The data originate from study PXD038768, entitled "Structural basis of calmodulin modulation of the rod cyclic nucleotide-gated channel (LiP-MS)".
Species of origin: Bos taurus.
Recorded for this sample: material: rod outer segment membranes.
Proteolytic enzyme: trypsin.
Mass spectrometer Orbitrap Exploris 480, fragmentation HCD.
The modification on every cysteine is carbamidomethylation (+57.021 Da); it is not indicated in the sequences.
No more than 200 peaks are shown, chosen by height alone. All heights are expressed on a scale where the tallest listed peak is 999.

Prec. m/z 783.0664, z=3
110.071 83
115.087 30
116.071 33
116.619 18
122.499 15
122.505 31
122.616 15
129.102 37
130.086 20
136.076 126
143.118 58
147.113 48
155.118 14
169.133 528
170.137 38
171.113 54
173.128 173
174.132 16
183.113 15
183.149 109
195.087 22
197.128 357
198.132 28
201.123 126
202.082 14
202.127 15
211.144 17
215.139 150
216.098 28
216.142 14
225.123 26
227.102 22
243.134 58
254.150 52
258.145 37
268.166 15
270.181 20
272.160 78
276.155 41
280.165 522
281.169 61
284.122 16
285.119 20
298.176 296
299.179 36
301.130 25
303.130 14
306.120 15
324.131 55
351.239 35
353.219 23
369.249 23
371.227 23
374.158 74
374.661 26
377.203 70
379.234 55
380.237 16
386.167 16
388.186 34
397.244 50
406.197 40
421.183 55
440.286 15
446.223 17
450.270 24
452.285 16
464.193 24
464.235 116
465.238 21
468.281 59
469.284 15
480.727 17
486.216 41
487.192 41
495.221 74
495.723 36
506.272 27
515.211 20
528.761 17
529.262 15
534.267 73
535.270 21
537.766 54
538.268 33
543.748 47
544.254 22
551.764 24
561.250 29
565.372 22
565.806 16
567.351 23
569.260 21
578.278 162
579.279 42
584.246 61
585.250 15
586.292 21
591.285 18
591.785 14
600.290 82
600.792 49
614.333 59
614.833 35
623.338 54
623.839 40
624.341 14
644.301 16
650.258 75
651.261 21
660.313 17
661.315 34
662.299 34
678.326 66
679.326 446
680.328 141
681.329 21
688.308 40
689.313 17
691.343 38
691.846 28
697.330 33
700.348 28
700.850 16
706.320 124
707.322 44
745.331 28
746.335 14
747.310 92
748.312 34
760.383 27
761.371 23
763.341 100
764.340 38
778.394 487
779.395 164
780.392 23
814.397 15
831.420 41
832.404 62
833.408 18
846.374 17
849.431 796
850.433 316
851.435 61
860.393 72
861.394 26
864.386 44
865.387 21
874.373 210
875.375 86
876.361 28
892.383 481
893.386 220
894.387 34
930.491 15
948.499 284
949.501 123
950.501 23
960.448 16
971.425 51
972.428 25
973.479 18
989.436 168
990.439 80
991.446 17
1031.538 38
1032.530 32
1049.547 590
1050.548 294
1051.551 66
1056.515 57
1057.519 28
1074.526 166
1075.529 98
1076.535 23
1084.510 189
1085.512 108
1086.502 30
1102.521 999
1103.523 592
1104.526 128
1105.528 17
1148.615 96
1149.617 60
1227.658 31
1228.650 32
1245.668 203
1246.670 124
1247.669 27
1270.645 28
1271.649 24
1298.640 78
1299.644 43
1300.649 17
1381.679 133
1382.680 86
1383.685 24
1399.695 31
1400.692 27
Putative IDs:
  EIYYHGEPIPVTVAVTNSTEK | very strong, 99%
Mods: none
Calculated mass: 2346.1743 Da
Share of listed intensity explained: 90%
Backbone bonds with an ion: 19 of 20
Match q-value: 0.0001
From protein: S-arrestin (SAG, P08168)
Position in protein: 212-232
Peak assignments: y1 at 147.11, y2 at 276.16, y3 at 377.20, y4 at 464.24, y5 at 578.28, y6 at 679.33, y7 at 778.39, y8 at 849.43, y9 at 948.50, y10 at 1049.55, y11 at 1148.62, y12 at 1245.67, y12 2+ at 623.34, b2 at 243.13, b3 at 406.20, b4 at 569.26, b5 at 706.32, b6 at 763.34, b7 at 892.38, b8 at 989.44, b8 2+ at 495.22, b9 at 1102.52, b9 2+ at 551.76, b10 2+ at 600.29, b11 at 1298.64, b12 at 1399.70, b12 2+ at 700.35, y1-H2O at 129.10, y1-NH3 at 130.09, y2-H2O at 258.15, y4-H2O at 446.22, y5-NH3 at 561.25, y6-H2O at 661.32, y6-NH3 at 662.30, y7-H2O at 760.38, y7-NH3 at 761.37, y8-H2O at 831.42, y8-NH3 at 832.40, y9-H2O at 930.49, y10-H2O at 1031.54, y11-H2O 2+ at 565.81, y12-H2O at 1227.66, y12-NH3 at 1228.65, y12-H2O 2+ at 614.33, b2-H2O at 225.12, b3-H2O at 388.19, b5-H2O at 688.31, b6-H2O at 745.33, b7-H2O at 874.37, b8-H2O at 971.43, b8-H2O 2+ at 486.22, b9-H2O at 1084.51, b10-H2O 2+ at 591.29, b12-H2O at 1381.68, b12-H2O 2+ at 691.34, a2 at 215.14, a5 at 678.33, a7 at 864.39, a9 at 1074.53, a11 at 1270.65, internal-VA-CO at 143.12, internal-PV-CO at 169.13, internal-VA at 171.11, internal-VT-CO at 173.13, internal-VT-H2O at 183.11, internal-PI-CO at 183.15, internal-HG at 195.09, internal-PV at 197.13, internal-VT at 201.12, internal-NS at 202.08, internal-PI at 211.14, internal-TN at 216.10, internal-EP at 227.10, internal-TVA-H2O at 254.15, internal-VAV at 270.18, internal-TVA at 272.16, internal-PVT-H2O at 280.17, internal-GEP at 284.12, internal-TNS-H2O at 285.12, internal-PVT at 298.18, internal-YH at 301.13, internal-TNS at 303.13, internal-HGE-H2O at 306.12, internal-HGE at 324.13, internal-VTVA at 371.23, internal-PVTV at 397.24, internal-HGEP at 421.18, internal-YYH at 464.19, internal-PVTVA at 468.28, internal-YHGE at 487.19, internal-PVTVAV at 567.35, immonium H at 110.07, immonium Y at 136.08, internal-PV-CO isotope at 170.14, internal-VT-CO isotope at 174.13, internal-PV isotope at 198.13, internal-VT isotope at 202.13, a2 isotope at 216.14, internal-PVT-H2O isotope at 281.17, internal-PVT isotope at 299.18, y4 isotope at 465.24, internal-PVTVA isotope at 469.28, b8 2+ isotope at 495.72, y5 isotope at 579.28, b10-H2O 2+ isotope at 591.79, b10 2+ isotope at 600.79, y12-H2O 2+ isotope at 614.83, y12 2+ isotope at 623.84, y12 2+ 2nd isotope at 624.34, y6 isotope at 680.33, y6 2nd isotope at 681.33, b5-H2O isotope at 689.31, b12-H2O 2+ isotope at 691.85, b12 2+ isotope at 700.85, b5 isotope at 707.32, b6-H2O isotope at 746.34, b6 isotope at 764.34, y7 isotope at 779.40, y7 2nd isotope at 780.39, y8-NH3 isotope at 833.41, y8 isotope at 850.43, y8 2nd isotope at 851.44, a7 isotope at 865.39, b7-H2O isotope at 875.38, b7 isotope at 893.39, b7 2nd isotope at 894.39, y9 isotope at 949.50, y9 2nd isotope at 950.50, b8-H2O isotope at 972.43, b8 isotope at 990.44, b8 2nd isotope at 991.45, y10 isotope at 1050.55, y10 2nd isotope at 1051.55, a9 isotope at 1075.53, a9 2nd isotope at 1076.54, b9-H2O isotope at 1085.51, b9 isotope at 1103.52, b9 2nd isotope at 1104.53, b9 3rd isotope at 1105.53, y11 isotope at 1149.62, y12 isotope at 1246.67, y12 2nd isotope at 1247.67, a11 isotope at 1271.65, b11 isotope at 1299.64, b11 2nd isotope at 1300.65, b12-H2O isotope at 1382.68, b12-H2O 2nd isotope at 1383.69, b12 isotope at 1400.69